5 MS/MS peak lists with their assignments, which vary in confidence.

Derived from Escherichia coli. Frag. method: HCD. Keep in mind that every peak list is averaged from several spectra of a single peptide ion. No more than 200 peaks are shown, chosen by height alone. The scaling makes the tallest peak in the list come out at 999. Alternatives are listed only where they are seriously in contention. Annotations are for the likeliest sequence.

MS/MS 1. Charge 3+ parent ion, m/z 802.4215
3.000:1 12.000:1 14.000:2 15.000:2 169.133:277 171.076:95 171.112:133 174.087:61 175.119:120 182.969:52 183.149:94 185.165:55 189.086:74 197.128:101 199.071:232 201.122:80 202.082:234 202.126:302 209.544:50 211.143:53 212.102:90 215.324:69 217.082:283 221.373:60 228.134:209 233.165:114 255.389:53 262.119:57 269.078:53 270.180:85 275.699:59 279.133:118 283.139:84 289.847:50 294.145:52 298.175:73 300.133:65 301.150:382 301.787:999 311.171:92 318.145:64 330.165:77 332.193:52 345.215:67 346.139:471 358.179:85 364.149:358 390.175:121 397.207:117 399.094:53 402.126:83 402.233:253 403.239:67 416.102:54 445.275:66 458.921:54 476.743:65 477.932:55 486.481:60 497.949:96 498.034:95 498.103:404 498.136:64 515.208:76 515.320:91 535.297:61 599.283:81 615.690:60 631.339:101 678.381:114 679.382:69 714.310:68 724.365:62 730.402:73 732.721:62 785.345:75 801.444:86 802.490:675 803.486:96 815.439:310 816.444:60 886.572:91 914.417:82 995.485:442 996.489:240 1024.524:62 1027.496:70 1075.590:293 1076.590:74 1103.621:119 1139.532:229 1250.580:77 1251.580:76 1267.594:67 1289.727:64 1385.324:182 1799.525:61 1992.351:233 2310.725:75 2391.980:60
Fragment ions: 189.086 a2; 199.071 b2-H2O; 217.082 b2; 298.175 PVT internal; 311.171 NPV internal; 345.215 y3; 346.139 b3-H2O; 364.149 b3; 402.233 y4; 403.239 y4 13C; 515.320 y5; 678.381 y6; 679.382 y6 13C; 730.402 y19(3+); 815.439 y7; 816.444 y7 13C; 1075.590 y9; 1076.590 y9 13C; 1289.727 y11
Proposed peptide: ESFINPVTNNTIFIHYIGPTK - highly likely
Backbone bonds with an ion: 9 of 20

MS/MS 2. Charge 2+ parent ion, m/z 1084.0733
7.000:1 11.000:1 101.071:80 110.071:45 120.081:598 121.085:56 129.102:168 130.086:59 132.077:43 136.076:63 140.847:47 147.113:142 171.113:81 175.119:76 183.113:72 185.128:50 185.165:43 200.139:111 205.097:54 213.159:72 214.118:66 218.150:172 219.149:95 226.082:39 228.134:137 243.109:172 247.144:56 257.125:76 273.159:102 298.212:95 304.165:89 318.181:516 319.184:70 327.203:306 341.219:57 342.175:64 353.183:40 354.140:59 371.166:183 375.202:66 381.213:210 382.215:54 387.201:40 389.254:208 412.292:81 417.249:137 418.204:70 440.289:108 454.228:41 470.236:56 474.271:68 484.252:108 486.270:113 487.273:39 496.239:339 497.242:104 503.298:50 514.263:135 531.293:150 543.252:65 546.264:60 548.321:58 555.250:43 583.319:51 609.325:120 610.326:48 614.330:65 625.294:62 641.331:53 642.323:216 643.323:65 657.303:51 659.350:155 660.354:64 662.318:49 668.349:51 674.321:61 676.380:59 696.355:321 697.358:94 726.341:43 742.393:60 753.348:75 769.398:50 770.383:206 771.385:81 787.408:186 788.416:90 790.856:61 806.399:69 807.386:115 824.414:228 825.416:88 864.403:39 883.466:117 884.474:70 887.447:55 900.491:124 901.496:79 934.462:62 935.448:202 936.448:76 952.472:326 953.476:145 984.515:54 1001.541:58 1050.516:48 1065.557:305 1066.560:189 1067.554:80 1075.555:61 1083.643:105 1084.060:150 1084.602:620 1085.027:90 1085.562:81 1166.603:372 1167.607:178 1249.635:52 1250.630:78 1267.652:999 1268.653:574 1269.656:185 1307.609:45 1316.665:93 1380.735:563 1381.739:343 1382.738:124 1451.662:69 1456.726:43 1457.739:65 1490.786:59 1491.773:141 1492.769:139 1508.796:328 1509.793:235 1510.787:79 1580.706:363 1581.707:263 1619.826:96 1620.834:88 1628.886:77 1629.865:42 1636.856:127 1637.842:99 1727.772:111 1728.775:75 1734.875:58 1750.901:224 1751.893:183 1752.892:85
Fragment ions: 101.071 Q immonium; 120.081 F immonium; 121.085 F immonium 13C; 129.102 y1-H2O; 130.086 y1-NH3; 136.076 Y immonium; 147.113 y1; 171.113 b2; 200.139 y2-H2O; 205.097 GF internal; 214.118 VN internal; 218.150 y2; 219.149 FV-CO internal; 243.109 NQ internal; 247.144 FV internal; 257.125 QQ internal; 304.165 GFV internal; 318.181 b3; 319.184 b3 13C; 342.175 VNQ internal; 371.166 NQQ internal; 381.213 y3; 382.215 y3 13C; 389.254 a4; 417.249 b4; 418.204 GFVN internal; 470.236 VNQQ internal; 484.252 NQQI internal; 496.239 y4; 497.242 y4 13C; 503.298 a5; 514.263 b5-NH3; 531.293 b5; 609.325 y5; 610.326 y5 13C; 642.323 b6-NH3; 643.323 b6-NH3 13C; 659.350 b6; 660.354 b6 13C; 696.355 y6; 697.358 y6 13C; 769.398 b7-H2O; 770.383 b7-NH3; 771.385 b7-NH3 13C; 787.408 b7; 788.416 b7 13C; 806.399 y7-H2O; 807.386 y7-NH3; 824.414 y7; 825.416 y7 13C; 883.466 b8-NH3; 884.474 b8-NH3 13C; 900.491 b8; 901.496 b8 13C; 934.462 y8-H2O; 935.448 y8-NH3; 936.448 y8-NH3 13C; 952.472 y8; 953.476 y8 13C; 984.515 b9-NH3; 1001.541 b9; 1065.557 y9; 1066.560 y9 13C; 1067.554 y9 13C2; 1075.555 prec-NH3(2+); 1084.060 prec(2+); 1166.603 y10; 1167.607 y10 13C; 1249.635 y11-H2O; 1250.630 y11-NH3; 1267.652 y11; 1268.653 y11 13C; 1269.656 y11 13C2; 1380.735 y12; 1381.739 y12 13C; 1382.738 y12 13C2; 1490.786 y13-H2O; 1491.773 y13-NH3; 1492.769 y13-NH3 13C; 1508.796 y13; 1509.793 y13 13C; 1510.787 y13 13C2; 1619.826 y14-NH3; 1620.834 y14-NH3 13C; 1636.856 y14; 1637.842 y14 13C; 1750.901 y15; 1751.893 y15 13C; 1752.892 y15 13C2
Proposed peptide: IGFVNQQITTLQQSIDYAK - almost certain
Backbone bonds with an ion: 17 of 18

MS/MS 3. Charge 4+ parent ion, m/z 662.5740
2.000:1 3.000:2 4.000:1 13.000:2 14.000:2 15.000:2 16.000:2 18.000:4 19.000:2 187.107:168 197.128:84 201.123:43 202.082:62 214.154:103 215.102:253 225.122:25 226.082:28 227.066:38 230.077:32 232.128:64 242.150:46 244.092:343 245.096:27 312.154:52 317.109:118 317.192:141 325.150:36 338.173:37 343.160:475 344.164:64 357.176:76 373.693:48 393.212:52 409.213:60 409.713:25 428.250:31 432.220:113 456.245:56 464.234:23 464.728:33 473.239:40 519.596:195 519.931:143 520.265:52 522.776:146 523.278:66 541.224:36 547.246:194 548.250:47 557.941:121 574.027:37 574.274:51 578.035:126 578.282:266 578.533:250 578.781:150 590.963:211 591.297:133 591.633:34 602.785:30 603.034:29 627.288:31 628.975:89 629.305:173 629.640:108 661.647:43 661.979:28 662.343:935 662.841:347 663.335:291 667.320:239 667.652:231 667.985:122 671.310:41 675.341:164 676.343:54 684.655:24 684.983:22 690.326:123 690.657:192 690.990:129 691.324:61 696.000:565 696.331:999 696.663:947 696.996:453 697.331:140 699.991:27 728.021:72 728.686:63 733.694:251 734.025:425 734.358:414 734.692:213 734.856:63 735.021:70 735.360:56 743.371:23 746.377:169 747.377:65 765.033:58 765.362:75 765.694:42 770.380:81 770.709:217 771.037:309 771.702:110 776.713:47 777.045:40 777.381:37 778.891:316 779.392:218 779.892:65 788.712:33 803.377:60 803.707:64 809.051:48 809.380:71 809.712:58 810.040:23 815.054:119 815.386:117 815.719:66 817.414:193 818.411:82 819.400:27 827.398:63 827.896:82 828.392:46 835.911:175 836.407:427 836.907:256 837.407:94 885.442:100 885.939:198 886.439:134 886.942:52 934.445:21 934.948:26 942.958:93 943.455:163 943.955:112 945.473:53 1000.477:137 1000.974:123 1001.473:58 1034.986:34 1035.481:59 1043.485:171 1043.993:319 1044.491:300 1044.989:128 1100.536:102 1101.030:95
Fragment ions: 187.107 a2; 215.102 b2; 317.109 SND internal; 317.192 y3; 325.150 b3-H2O; 338.173 y6(2+); 343.160 b3; 344.164 b3 13C; 357.176 DQL internal; 373.693 y7(2+); 409.213 y8(2+); 409.713 y8(2+) 13C; 428.250 a4; 432.220 y4; 456.245 b4; 464.234 y9-H2O(2+); 464.728 y9-NH3(2+); 473.239 y9(2+); 522.776 y10(2+); 523.278 y10(2+) 13C; 547.246 y5; 548.250 M[+15.9949]R[+42.0470]SD internal; 675.341 y6; 676.343 y6 13C; 746.377 y7; 747.377 y7 13C; 817.414 y8; 818.411 y8 13C; 945.473 y9; 1043.993 y19-H2O(2+); 1044.491 y19-H2O(2+) 13C; 1044.989 y19-H2O(2+) 13C2
Proposed peptide: VDQLSNDVNAM[+15.9949]R[+42.0470]SDVQAAKDDAAR - highly likely
Backbone bonds with an ion: 11 of 23

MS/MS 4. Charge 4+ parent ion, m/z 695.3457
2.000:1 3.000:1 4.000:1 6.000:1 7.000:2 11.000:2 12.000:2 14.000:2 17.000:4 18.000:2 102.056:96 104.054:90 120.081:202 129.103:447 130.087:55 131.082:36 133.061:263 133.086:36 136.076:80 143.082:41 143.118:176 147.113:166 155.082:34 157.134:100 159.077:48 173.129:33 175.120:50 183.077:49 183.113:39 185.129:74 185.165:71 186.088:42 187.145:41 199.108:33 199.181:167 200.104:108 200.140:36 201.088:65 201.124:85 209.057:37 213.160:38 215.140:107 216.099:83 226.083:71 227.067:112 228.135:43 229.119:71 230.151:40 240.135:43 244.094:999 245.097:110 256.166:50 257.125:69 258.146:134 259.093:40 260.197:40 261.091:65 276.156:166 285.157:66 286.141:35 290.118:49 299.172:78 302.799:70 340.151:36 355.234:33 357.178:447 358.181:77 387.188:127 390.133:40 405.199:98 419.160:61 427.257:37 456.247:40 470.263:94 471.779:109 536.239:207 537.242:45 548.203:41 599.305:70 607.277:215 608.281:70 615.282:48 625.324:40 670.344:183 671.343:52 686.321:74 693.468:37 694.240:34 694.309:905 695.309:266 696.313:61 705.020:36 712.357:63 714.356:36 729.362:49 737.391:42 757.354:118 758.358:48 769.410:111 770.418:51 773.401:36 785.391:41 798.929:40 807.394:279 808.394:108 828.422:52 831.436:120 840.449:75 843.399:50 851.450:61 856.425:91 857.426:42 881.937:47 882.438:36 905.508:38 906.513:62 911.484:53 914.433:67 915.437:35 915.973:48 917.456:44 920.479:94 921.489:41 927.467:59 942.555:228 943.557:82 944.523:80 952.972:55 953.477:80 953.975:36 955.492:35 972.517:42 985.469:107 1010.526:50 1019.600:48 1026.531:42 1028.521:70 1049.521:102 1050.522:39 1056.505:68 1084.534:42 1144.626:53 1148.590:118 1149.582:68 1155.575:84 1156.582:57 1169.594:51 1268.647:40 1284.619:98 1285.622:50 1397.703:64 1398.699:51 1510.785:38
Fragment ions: 102.056 E immonium; 104.054 M immonium; 129.103 y1-H2O; 130.087 y1-NH3; 131.082 SA-CO internal; 143.082 AA internal; 147.113 y1; 159.077 SA internal; 173.129 IS-CO internal; 183.077 EA-H2O internal; 183.113 IS-H2O internal; 201.088 EA internal; 201.124 IS internal; 216.099 a2; 226.083 b2-H2O; 227.067 b2-NH3; 229.119 VE internal; 244.094 b2; 245.097 b2 13C; 258.146 y2-H2O; 259.093 EE internal; 261.091 ME internal; 276.156 y2; 290.118 SAM internal; 340.151 b3-NH3; 355.234 QII internal; 357.178 b3; 358.181 b3 13C; 387.188 y3-H2O; 390.133 MEE internal; 405.199 y3; 419.160 SAME internal; 427.257 IIEA internal; 470.263 b4; 536.239 y4; 537.242 y4 13C; 599.305 b5; 607.277 y5; 608.281 y5 13C; 670.344 b6; 671.343 b6 13C; 769.410 b7; 770.418 b7 13C; 807.394 y7; 808.394 y7 13C; 840.449 b8; 911.484 b9; 920.479 y8; 921.489 y8 13C; 1049.521 y9; 1050.522 y9 13C; 1148.590 y10; 1149.582 y10 13C
Proposed peptide: DQIIEAVAAM[+57.0215]SVMDVVELISAMEEK - about even or DQIIEAVAAMSVM[+57.0215]DVVELISAMEEK - about even or DQIIEAVAAMSVMD[+57.0215]VVELISAMEEK - less likely

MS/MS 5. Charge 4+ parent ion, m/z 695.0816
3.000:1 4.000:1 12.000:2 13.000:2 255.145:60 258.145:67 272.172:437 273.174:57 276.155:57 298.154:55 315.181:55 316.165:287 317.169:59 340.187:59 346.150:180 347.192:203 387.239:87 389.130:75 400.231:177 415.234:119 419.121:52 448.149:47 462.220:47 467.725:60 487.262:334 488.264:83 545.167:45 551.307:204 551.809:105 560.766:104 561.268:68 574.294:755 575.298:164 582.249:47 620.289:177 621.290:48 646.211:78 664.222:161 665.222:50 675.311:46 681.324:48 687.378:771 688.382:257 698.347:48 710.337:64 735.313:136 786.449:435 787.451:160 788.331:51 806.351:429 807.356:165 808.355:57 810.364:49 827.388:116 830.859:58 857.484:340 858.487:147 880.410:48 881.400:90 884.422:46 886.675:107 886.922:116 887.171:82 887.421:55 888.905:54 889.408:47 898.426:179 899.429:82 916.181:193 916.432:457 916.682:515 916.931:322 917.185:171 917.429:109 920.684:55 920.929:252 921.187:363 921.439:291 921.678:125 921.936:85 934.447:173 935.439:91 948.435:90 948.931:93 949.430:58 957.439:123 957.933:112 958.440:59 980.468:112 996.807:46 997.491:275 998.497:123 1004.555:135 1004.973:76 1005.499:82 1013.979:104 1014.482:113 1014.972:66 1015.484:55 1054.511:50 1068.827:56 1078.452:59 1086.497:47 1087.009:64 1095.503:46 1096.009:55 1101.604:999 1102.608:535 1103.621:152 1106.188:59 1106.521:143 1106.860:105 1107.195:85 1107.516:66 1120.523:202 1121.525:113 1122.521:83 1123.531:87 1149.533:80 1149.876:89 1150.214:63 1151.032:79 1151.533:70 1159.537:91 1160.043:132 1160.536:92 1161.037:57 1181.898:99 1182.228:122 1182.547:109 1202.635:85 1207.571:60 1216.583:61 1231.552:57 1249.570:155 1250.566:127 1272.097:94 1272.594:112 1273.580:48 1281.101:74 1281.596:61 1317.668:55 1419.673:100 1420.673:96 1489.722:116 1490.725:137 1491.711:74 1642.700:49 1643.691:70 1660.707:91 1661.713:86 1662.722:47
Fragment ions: 255.145 y2-NH3; 272.172 y2; 273.174 y2 13C; 316.165 PFA internal; 317.169 PFA internal 13C; 389.130 GDDT internal; 400.231 y3; 415.234 PFAV internal; 487.262 y4; 488.264 y4 13C; 551.307 y10(2+); 551.809 y10(2+) 13C; 574.294 y5; 575.298 y5 13C; 681.324 b7-NH3; 687.378 y6; 688.382 y6 13C; 698.347 b7; 786.449 y7; 787.451 y7 13C; 810.364 b8-NH3; 827.388 b8; 857.484 y8; 858.487 y8 13C; 880.410 b9-H2O; 881.400 b9-NH3; 898.426 b9; 899.429 b9 13C; 980.468 b10-NH3; 997.491 b10; 998.497 b10 13C; 1004.555 y9; 1054.511 b11; 1095.503 y21-H2O(2+); 1096.009 y21-H2O(2+) 13C; 1101.604 y10; 1102.608 y10 13C; 1103.621 y10 13C2; 1123.531 b12-H2O; 1281.596 b14-CH4SO; 1317.668 y12; 1489.722 y14; 1490.725 y14 13C; 1491.711 y14 13C2
Proposed peptide: VLGENGQEAVGSM[+15.9949]GDDTPFAVLSSQPR - almost certain
Backbone bonds with an ion: 16 of 26